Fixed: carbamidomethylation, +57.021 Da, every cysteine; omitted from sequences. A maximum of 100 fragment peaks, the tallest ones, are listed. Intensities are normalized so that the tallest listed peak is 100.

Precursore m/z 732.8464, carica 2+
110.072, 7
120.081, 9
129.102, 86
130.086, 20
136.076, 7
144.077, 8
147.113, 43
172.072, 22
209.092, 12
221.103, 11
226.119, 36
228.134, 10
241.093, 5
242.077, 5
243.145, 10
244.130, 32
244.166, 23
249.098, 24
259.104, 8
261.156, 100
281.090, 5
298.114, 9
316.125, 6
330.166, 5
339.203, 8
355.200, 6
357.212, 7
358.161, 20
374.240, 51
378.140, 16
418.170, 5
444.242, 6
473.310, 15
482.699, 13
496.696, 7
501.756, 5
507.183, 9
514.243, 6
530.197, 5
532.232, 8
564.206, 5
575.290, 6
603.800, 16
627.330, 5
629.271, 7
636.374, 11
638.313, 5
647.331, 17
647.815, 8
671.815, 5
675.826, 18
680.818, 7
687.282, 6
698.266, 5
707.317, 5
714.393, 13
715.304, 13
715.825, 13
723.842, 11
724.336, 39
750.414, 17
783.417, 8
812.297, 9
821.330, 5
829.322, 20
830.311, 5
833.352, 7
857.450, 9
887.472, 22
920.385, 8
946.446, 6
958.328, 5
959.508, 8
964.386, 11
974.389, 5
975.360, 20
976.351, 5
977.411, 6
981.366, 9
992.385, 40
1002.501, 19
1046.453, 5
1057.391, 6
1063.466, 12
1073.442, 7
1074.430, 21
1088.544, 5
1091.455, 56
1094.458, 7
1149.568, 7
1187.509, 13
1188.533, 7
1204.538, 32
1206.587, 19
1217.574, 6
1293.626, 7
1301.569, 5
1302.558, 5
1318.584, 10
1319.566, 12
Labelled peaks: 110.072 is imm(H) | 120.081 is imm(F) | 129.102 is y1-H2O | 130.086 is y1-NH3 | 136.076 is imm(Y) | 144.077 is a2 | 147.113 is y1 | 172.072 is b2 | 228.134 is internal-LN | 241.093 is b3-H2O | 242.077 is b3-NH3 | 243.145 is y2-H2O | 244.130 is y2-NH3 | 259.104 is b3 | 261.156 is y2 | 298.114 is b4-H2O | 316.125 is b4 | 357.212 is y3-NH3 | 374.240 is y3 | 444.242 is y7++ | 473.310 is y4 | 496.696 is b9++ | 501.756 is y8++ | 514.243 is internal-HNYV | 530.197 is internal-DHNY | 575.290 is y9++ | 603.800 is y10++ | 636.374 is y5 | 638.313 is y11-H2O++ | 675.826 is y12++ | 723.842 is prec-H2O++ | 724.336 is prec-NH3++ | 750.414 is y6 | 812.297 is b8-NH3 | 829.322 is b8 | 887.472 is y7 | 964.386 is a9 | 975.360 is b9-NH3 | 992.385 is b9 | 1002.501 is y8 | 1063.466 is a10 | 1073.442 is b10-H2O | 1074.430 is b10-NH3 | 1091.455 is b10 | 1149.568 is y9 | 1187.509 is b11-NH3 | 1204.538 is b11 | 1206.587 is y10 | 1293.626 is y11 | 1318.584 is b12
Interpretation: NGSGFDHNYVLNK (prob. 0.99)
Precursor mass error: -0.7 ppm
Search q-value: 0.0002
Organism: Segatella baroniae
Neutral mass: 1463.678 Da
Stretches of unproven order: none

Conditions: The biological source of the sample is Segatella baroniae B14. Conditions of this sample: strain: B14; material: cells; medium: M2-B. For digestion, trypsin was used. The measurements used Q Exactive HF as the mass spectrometer and HCD for fragmentation.